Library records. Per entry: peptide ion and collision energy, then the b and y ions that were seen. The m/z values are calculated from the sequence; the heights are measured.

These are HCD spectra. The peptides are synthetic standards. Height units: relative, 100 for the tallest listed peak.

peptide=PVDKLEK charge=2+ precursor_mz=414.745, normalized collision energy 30
147.113	60	y1
197.128	33	b2
276.155	15	y2
312.155	13	b3
389.239	22	y3
440.250	14	b4
517.334	22	y4
553.334	14	b5
632.361	100	y5
682.377	17	b6
731.430	83	y6

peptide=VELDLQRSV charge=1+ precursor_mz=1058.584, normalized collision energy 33
229.118	21	b2
342.202	8	b3
457.229	25	b4
489.278	8	y4
570.313	9	b5
602.362	100	y5
698.372	6	b6
830.473	31	y7
854.473	17	b7
941.505	6	b8
959.516	70	y8

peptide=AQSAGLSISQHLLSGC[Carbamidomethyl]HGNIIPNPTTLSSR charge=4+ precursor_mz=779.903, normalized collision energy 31
175.119	5	y1
200.103	32	b2
262.151	2	y2
287.135	7	b3
349.183	5	y3
381.211	9	y7^2+
438.233	2	y8^2+
462.267	5	y4
486.759	10	y9^2+
563.315	12	y5
597.317	4	b12^2+
664.362	7	y6
725.376	1	y20^3+
761.415	42	y7
815.426	1	b9
862.431	2	y16^2+
863.778	2	y24^3+
874.431	2	b17^2+
875.458	7	y8
902.942	4	b18^2+
905.947	2	y17^2+
920.480	3	y26^3+
952.487	4	b28^3+
959.963	6	b19^2+
962.489	3	y18^2+
972.511	100	y9
973.170	3	y28^3+
1016.505	4	b20^2+
1019.031	3	y19^2+
1073.047	3	b21^2+
1080.543	1	b11
1085.595	13	y10
1087.560	6	y20^2+
1151.590	1	y21^2+
1195.106	3	y22^2+
1198.679	3	y11
1295.164	3	y24^2+
1312.722	2	y12
1369.743	4	y13

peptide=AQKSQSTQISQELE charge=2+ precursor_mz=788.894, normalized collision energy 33
148.060	84	y1
200.103	58	b2
261.145	100	y2
328.198	16	b3
366.188	3	b7^2+
390.187	16	y3
415.230	22	b4
486.759	16	b9^2+
518.246	10	y4
530.275	13	b10^2+
543.289	34	b5
594.304	10	b11^2+
605.278	10	y5
630.321	18	b6
658.826	23	b12^2+
718.362	3	y6
731.368	16	b7
846.420	2	y7
859.427	40	b8
947.468	1	y8
972.511	37	b9
1059.543	15	b10
1187.601	9	b11
1316.644	15	b12
1377.686	6	y12

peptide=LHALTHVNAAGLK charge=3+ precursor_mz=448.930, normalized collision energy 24
147.113	12	y1
159.113	1	y3^2+
251.150	40	b2
260.197	1	y2
317.218	1	y3
322.187	5	b3
336.706	3	y7^2+
337.193	20	b6^2+
386.727	9	b7^2+
388.255	2	y4
405.235	7	y8^2+
443.748	4	b8^2+
455.759	12	y9^2+
459.293	2	y5
479.267	5	b9^2+
512.301	9	y10^2+
514.785	3	b10^2+
543.296	16	b11^2+
547.819	100	y11^2+
573.336	20	y6
599.838	3	b12^2+
616.349	13	y12^2+
672.404	9	y7
673.378	7	b6
809.463	2	y8

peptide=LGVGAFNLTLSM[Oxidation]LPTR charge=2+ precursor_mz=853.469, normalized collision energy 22
171.113	2	b2
175.119	5	y1
270.181	5	b3
276.167	3	y2
327.203	6	b4
373.219	65	y3
398.240	24	b5
486.303	25	y4
545.308	24	b6
633.339	18	y5
654.853	3	y11^2+
659.351	13	b7
690.371	2	y12^2+
718.882	18	y13^2+
720.371	75	y6
768.416	27	y14^2+
772.435	30	b8
796.927	13	y15^2+
833.455	49	y7
873.483	15	b9
934.503	100	y8
986.567	19	b10
1047.587	33	y9
1073.599	4	b11
1161.630	47	y10
1220.634	9	b12
1308.698	39	y11
1333.718	24	b13
1379.735	8	y12
1436.757	8	y13
1531.819	2	b15